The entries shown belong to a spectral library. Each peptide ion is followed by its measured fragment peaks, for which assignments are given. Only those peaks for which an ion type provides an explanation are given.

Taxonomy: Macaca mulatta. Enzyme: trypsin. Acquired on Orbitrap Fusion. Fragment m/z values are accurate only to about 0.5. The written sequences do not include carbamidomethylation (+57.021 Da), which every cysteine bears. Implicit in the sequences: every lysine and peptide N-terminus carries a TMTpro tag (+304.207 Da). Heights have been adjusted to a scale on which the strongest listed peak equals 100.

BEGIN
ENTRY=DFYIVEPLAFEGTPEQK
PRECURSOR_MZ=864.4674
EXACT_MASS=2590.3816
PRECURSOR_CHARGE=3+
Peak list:
(805.50 100) <y4>
(1071.65 55) <b6>
(893.99 42) <b13²⁺>
(676.94 34) <b9²⁺>
(1072.63 29) <b6 M+1>
(942.54 24) <b5 or b14²⁺>
(963.62 23) <y6>
(843.50 21) <b4>
(750.40 16) <b10²⁺>
(945.53 15) <y6-H2O>
(1352.82 13) <b9>
(906.56 13) <y5>
(451.30 12) <y1>
(579.41 10) <y2>
(641.34 10) <b8²⁺>
(964.55 9) <y6 M+1>
(403.29 9) <y4²⁺>
(805.98 8) <b11-H2O²⁺>
(708.45 8) <y3>
(1353.86 8) <b9 M+1>
(1239.70 7) <y8>
(1786.98 6) <b13>
(1092.64 6) <y7>
(760.96 6) <y11²⁺>
(815.02 6) <b11²⁺>
(1221.69 6) <y8-H2O>
(1281.74 5) <b8>
(1071.10 5) <b16²⁺>
(611.36 5) <y8-H2O²⁺>
(1628.86 5) <b11>
(620.33 5) <y8²⁺>
(998.09 5) <b15-H2O²⁺>
END
Estimated confidence: 99%

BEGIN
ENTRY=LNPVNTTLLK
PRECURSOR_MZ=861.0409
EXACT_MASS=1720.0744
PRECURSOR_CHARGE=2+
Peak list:
(1189.98 100) <y8>
(532.38 68) <b2>
(564.47 57) <y2>
(1139.71 47) <b8-H2O>
(451.24 45) <y1>
(1190.96 44) <y8 M+1>
(1303.73 36) <y9>
(852.05 33) <precursor-H2O²⁺>
(418.27 33) <b1>
(1304.62 29) <y9 M+1>
(943.43 28) <b6>
(533.39 24) <b2 M+1>
(728.39 24) <b4>
(993.78 23) <y6>
(677.73 22) <y3>
(1044.56 22) <b7>
(975.60 18) <y6-H2O>
END
Estimated confidence: 99%

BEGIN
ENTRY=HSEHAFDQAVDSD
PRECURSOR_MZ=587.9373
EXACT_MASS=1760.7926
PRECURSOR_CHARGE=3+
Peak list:
(713.90 100) <b10²⁺>
(543.66 65) <b12³⁺ or y10-H2O²⁺>
(771.42 60) <b11²⁺>
(664.40 47) <b9²⁺>
(582.06 24) <precursor-H2O³⁺>
(552.96 20) <y10²⁺>
(628.82 14) <b8²⁺>
(564.71 10) <b7²⁺>
(336.12 10) <y3>
(318.13 9) <y3-H2O>
(634.20 4) <y6>
END
Estimated confidence: 99%

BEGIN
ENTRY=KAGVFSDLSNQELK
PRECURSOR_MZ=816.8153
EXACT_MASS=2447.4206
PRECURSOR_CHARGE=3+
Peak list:
(657.45 100) <b7²⁺>
(564.43 55) <y2>
(713.99 52) <b8²⁺>
(943.04 47) <b12²⁺>
(451.32 46) <y1>
(693.48 39) <y3>
(1135.77 37) <y7>
(757.52 36) <b9²⁺>
(878.59 31) <b11²⁺>
(999.60 30) <b13²⁺>
(1022.62 29) <y6>
(805.54 28) <b10-H2O²⁺>
(935.65 23) <y5>
(482.89 18) <b4²⁺>
(556.35 16) <b5²⁺>
(1023.55 14) <y6 M+1>
(1136.78 14) <y7 M+1>
(565.46 13) <y2 M+1>
(804.56 10) <y4-NH3>
(694.51 9) <y3 M+1>
(964.54 8) <b4>
(675.44 8) <y3-H2O>
(452.33 7) <y1 M+1>
END
Estimated confidence: 99%

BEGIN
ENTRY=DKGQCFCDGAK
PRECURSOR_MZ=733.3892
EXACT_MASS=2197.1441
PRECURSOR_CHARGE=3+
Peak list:
(1019.62 100) <b4-H2O>
(579.41 96) <y3>
(810.44 92) <b8²⁺>
(890.04 31) <y10²⁺>
(451.32 27) <y1>
(672.95 22) <b6²⁺>
(420.32 21) <b1>
(580.38 21) <y3 M+1>
(519.36 16) <b4²⁺>
(874.47 16) <b10²⁺>
(752.90 15) <b7²⁺>
(599.83 13) <b5²⁺>
(854.53 13) <y5>
(1001.61 11) <y6>
(1619.90 9) <b8>
END
Estimated confidence: 99%